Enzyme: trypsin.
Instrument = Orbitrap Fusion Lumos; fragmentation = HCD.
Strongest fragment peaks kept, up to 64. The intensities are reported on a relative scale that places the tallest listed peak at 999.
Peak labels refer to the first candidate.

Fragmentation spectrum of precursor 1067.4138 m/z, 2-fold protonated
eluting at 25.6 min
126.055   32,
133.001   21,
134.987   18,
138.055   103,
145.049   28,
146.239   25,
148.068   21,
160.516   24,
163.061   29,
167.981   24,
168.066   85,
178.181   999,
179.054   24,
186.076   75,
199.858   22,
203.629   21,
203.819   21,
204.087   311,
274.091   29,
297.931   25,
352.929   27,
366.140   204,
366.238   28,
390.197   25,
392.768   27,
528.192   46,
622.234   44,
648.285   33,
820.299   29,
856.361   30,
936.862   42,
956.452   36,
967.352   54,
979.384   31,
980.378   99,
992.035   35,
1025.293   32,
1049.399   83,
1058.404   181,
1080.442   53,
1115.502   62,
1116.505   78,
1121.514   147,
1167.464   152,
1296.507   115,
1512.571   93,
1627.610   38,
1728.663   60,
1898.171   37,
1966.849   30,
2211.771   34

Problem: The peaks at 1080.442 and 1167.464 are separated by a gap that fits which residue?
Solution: The distance between the peaks is 87.022, which fits the residue mass of serine (S), 87.032.

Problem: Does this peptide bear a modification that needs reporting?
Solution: Nope.

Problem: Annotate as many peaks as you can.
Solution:
y4	390.197
b7	622.234
y6	648.285
b9-H2O	820.299
y18(2+)	936.862
b10	967.352
y9	979.384
y19(2+)	980.378
p-H2O(2+)	1058.404
y10	1080.442
y11	1167.464
y12	1296.507
y14	1512.571
y15	1627.610
y16	1728.663

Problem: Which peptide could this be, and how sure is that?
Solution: SSSGSTDSEESTDSEEEDGAK (confident, 99%)

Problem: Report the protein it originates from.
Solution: Serine/threonine-protein phosphatase 6 regulatory subunit 3 (PPP6R3, Q5H9R7, Homo sapiens), residues 638 to 658 (not unique: other genes encoding it, 2).

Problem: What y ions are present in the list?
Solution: y4, y6, y9, y10, y11, y12, y14, y15, y16, y18 and y19.